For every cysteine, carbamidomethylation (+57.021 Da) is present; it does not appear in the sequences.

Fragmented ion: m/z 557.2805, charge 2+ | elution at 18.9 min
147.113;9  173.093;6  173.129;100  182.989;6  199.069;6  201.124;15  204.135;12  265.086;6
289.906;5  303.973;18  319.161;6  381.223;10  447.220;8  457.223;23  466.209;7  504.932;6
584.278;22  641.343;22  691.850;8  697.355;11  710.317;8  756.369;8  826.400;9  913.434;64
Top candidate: SISEIHQDGK (firm, 99%)
Elemental formula: C46H76N14O18 | Monoisotopic mass: 1112.5462 Da | Error: +0.2 ppm | Matched intensity: 71% | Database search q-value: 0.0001 | From protein: Fatty acid binding protein 1-A, liver (fabp1a, Q1AMT3) | Location: 37-46 | Organism: Danio rerio
Assignments:
147.113: y1
204.135: y2
319.161: y3
447.220: y4
584.278: y5
697.355: y6
826.400: y7
913.434: y8
457.223: y8²⁺
201.124: b2
173.129: a2

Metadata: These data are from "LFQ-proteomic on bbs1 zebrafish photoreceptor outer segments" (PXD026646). The specimen is from Danio rerio. Study of the role of Bbs1/BBSome in zebrafish photoreceptor outer segment protein composition. Outer segments were mechanically isolated and sucrose-gradient enriched from adult (5 month) zygotic bbs1 mutants and wild-type sibling controls (4 pooled samples each) and analysed by label-free quantitative proteomics. Sample conditions: material: photoreceptor outer segments (retina); genotype: bbs1 knockout; time: adult, 5 months; extract: sucrose gradient enriched outer segments. The sample was digested using trypsin. MS/MS on Q Exactive HF, fragmentation by HCD.